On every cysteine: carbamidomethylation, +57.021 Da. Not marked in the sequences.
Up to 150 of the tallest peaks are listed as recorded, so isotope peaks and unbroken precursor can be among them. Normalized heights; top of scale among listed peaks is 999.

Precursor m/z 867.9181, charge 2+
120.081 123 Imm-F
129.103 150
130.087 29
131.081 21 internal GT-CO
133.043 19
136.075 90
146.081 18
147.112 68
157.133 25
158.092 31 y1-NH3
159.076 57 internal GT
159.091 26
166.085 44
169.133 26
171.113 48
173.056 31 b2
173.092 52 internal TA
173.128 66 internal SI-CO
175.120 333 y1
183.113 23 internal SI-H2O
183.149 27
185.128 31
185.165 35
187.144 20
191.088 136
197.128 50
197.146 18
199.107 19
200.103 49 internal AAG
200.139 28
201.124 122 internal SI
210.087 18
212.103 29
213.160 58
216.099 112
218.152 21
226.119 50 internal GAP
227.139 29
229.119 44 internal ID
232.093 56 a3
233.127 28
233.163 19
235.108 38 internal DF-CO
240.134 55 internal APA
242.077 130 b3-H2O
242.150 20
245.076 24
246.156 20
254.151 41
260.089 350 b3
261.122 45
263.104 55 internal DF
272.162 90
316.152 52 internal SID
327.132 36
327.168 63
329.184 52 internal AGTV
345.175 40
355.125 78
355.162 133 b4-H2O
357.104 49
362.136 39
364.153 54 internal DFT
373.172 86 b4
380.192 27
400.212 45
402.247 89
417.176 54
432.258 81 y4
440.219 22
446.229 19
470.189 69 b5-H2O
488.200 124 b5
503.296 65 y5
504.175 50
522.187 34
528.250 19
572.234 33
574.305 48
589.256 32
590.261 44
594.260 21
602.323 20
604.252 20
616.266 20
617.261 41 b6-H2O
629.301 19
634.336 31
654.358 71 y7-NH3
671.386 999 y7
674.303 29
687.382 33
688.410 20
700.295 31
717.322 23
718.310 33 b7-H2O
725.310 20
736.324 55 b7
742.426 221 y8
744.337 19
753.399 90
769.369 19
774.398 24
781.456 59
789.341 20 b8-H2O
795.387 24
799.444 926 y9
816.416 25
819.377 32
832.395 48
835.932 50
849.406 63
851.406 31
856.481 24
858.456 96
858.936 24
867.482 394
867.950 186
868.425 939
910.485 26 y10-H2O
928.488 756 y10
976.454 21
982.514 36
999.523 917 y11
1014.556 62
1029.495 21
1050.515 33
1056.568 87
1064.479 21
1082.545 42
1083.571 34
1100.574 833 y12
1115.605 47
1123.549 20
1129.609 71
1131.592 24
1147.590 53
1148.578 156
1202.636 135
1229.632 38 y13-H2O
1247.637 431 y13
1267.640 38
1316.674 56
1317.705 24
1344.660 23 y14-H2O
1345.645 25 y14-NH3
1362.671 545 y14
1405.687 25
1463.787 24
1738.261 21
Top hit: DGSIDFTAEGAPAAGTVR (prob. 99%)
Elemental formula: C73H115N21O28
Theoretical neutral mass: 1733.8220 Da
Precursor mass error: -0.2 ppm
Bonds covered: 13 of 17
From protein: Uncharacterized protein (SRIMR7_34705, A0ABY3ZBR2)

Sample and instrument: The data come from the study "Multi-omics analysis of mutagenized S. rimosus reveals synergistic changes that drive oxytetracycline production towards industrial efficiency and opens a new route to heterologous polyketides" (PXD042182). Material from Streptomyces rimosus subsp. rimosus was analysed. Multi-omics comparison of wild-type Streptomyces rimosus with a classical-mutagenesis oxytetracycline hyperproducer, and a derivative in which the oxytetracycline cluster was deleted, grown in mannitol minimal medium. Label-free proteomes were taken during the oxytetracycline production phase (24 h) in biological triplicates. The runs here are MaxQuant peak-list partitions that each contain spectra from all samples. Experimental condition: material: cells. Protease: trypsin. What were the spectra measured on? Q Exactive HF. Fragment peaks have been charge-reduced to 1+ wherever their charge could be determined.